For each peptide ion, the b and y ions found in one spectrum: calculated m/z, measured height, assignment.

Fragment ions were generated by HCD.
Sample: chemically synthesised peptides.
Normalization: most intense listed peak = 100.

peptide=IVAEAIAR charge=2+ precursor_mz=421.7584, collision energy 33
pk 175.119 20 y1;
pk 213.160 15 b2;
pk 246.156 4 y2;
pk 280.164 1 y5(2+);
pk 284.197 2 b3;
pk 359.240 4 y3;
pk 430.277 22 y4;
pk 484.277 2 b5;
pk 559.320 15 y5;
pk 630.357 100 y6;
pk 729.425 21 y7

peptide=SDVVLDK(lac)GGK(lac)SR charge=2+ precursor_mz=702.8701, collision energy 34
pk 175.119 100 y1;
pk 203.066 19 b2;
pk 262.151 91 y2;
pk 302.135 67 b3;
pk 388.717 5 y6(2+);
pk 401.203 26 b4;
pk 462.267 4 y3;
pk 502.772 3 y8(2+);
pk 514.287 4 b5;
pk 519.289 12 y4;
pk 576.310 41 y5;
pk 776.426 41 y6;
pk 891.453 77 y7;
pk 1004.537 90 y8;
pk 1103.605 28 y9

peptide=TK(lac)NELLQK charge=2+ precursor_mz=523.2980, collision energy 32
pk 147.113 64 y1;
pk 273.132 2 b4(2+);
pk 275.171 31 y2;
pk 302.171 45 b2;
pk 388.255 24 y3;
pk 416.214 4 b3;
pk 472.774 10 y7(2+);
pk 501.340 11 y4;
pk 545.257 11 b4;
pk 630.382 13 y5;
pk 658.341 6 b5;
pk 744.425 100 y6;
pk 771.425 5 b6;
pk 899.483 1 b7;
pk 944.541 10 y7

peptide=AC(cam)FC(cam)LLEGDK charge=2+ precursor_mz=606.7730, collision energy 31
pk 147.113 41 y1;
pk 232.075 96 b2;
pk 262.140 7 y2;
pk 281.148 1 y5(2+);
pk 319.161 36 y3;
pk 379.143 6 b3;
pk 417.705 2 y7(2+);
pk 448.204 44 y4;
pk 491.239 3 y8(2+);
pk 539.174 3 b4;
pk 561.288 48 y5;
pk 571.254 8 y9(2+);
pk 652.258 2 b5;
pk 674.372 39 y6;
pk 834.403 67 y7;
pk 981.471 100 y8;
pk 1141.502 6 y9

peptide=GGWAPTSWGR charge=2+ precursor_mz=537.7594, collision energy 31
pk 115.050 1 b2;
pk 175.119 14 y1;
pk 232.140 3 y2;
pk 301.130 51 b3;
pk 352.180 12 y6(2+);
pk 372.167 11 b4;
pk 387.698 2 y7(2+);
pk 418.220 5 y3;
pk 469.219 1 b5;
pk 505.252 8 y4;
pk 570.267 1 b6;
pk 606.299 8 y5;
pk 657.299 1 b7;
pk 703.352 100 y6;
pk 774.389 23 y7

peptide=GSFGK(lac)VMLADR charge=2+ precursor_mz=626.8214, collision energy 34
pk 145.061 3 b2;
pk 175.119 42 y1;
pk 290.146 8 y2;
pk 292.129 2 b3;
pk 349.151 6 b4;
pk 361.183 19 y3;
pk 452.750 3 y7(2+);
pk 474.267 23 y4;
pk 549.267 4 b5;
pk 605.308 75 y5;
pk 648.335 2 b6;
pk 704.376 100 y6;
pk 904.492 28 y7;
pk 961.514 69 y8;
pk 1108.582 9 y9

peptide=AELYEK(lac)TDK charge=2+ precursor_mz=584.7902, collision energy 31
pk 147.113 20 y1;
pk 201.087 100 b2;
pk 262.140 6 y2;
pk 314.171 14 b3;
pk 363.187 14 y3;
pk 403.700 1 b6(2+);
pk 428.208 7 y6(2+);
pk 484.750 4 y7(2+);
pk 549.272 1 y8(2+);
pk 563.304 22 y4;
pk 692.346 43 y5;
pk 806.393 2 b6;
pk 855.409 71 y6;
pk 968.494 53 y7;
pk 1097.536 2 y8

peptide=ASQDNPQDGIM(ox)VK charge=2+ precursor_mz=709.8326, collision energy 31
pk 147.113 47 y1;
pk 159.076 24 b2;
pk 246.181 15 y2;
pk 287.135 5 b3;
pk 393.217 33 y3;
pk 402.162 13 b4;
pk 452.234 25 y8(2+);
pk 506.301 3 y4;
pk 509.255 7 y9(2+);
pk 516.205 12 b5;
pk 563.322 23 y5;
pk 613.258 6 b6;
pk 630.798 1 y11(2+);
pk 674.314 13 y12(2+);
pk 678.349 24 y6;
pk 741.316 3 b7;
pk 806.408 10 y7;
pk 903.460 100 y8;
pk 913.365 1 b9;
pk 1017.503 18 y9;
pk 1132.530 21 y10;
pk 1260.589 2 y11;
pk 1272.552 1 b12

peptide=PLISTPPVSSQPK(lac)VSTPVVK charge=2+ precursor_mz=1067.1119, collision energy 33
pk 147.113 7 y1;
pk 211.144 97 b2;
pk 246.181 15 y2;
pk 324.228 36 b3;
pk 411.260 13 b4;
pk 442.302 41 y4;
pk 512.308 7 b5;
pk 543.350 5 y5;
pk 630.382 17 y6;
pk 729.451 9 y7;
pk 762.935 6 y14(2+);
pk 811.462 84 y15(2+);
pk 1026.619 51 y9;
pk 1107.604 5 b11;
pk 1154.678 9 y10;
pk 1241.710 7 y11;
pk 1328.742 18 y12;
pk 1427.810 4 y13;
pk 1524.863 16 y14;
pk 1621.916 100 y15;
pk 1809.996 9 y17

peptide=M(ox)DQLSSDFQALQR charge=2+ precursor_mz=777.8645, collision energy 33
pk 175.119 100 y1;
pk 263.070 7 b2;
pk 391.128 20 b3;
pk 762.426 6 y6;
pk 877.453 6 y7;
pk 964.485 14 y8;
pk 1051.517 31 y9;
pk 1164.601 15 y10